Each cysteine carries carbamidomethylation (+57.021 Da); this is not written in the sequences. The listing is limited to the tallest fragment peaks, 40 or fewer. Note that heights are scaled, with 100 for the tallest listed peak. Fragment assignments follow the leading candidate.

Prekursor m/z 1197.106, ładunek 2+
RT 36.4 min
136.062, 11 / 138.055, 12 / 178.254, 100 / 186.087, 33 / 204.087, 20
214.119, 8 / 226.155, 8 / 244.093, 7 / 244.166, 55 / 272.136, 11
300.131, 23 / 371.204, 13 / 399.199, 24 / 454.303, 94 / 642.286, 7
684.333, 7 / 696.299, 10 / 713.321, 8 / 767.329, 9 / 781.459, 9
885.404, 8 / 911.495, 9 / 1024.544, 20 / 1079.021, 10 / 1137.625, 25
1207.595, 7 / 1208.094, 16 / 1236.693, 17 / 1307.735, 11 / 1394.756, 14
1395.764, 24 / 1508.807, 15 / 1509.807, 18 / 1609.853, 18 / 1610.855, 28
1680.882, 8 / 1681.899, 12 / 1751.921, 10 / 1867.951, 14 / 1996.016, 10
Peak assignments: 186.087 = b2 | 214.119 = internal NV | 226.155 = y2-H2O | 244.093 = internal QD | 244.166 = y2 | 272.136 = a3 | 300.131 = b3 | 371.204 = a4 | 399.199 = b4 | 454.303 = y4 | 642.286 = b6 | 696.299 = b7-NH3 | 713.321 = b7 | 767.329 = b8-NH3 | 781.459 = y7 | 885.404 = b9 | 1024.544 = y9 | 1137.625 = y10 | 1236.693 = y11 | 1307.735 = y12 | 1394.756 = y13 | 1395.764 = y13 isotope | 1508.807 = y14 | 1509.807 = y14 isotope | 1609.853 = y15 | 1610.855 = y15 isotope | 1680.882 = y16 | 1681.899 = y16 isotope | 1751.921 = y17
Hits:
1) NANVQDAATNSAVLNENNVPLPK - 0.99
Chemical formula: C100H165N31O37; From protein: Band 4.1-like protein 5 (EPB41L5, Q9HCM4); Protein's organism: Homo sapiens; Measured neutral mass: 2392.197 Da; Order not fixed by the main ion series: N1-A2, Q5-D6, N15-E16, N17-V19, P20-L21, P22-K23

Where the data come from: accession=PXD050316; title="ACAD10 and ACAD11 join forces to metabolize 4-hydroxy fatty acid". Origin (species): Homo sapiens. Experimental condition: material: cell lysate affinity pull-down; extract: anti-HA pull-down. The enzyme used for digestion was trypsin. Tandem mass spectra were obtained on Orbitrap Fusion Lumos by means of HCD fragmentation.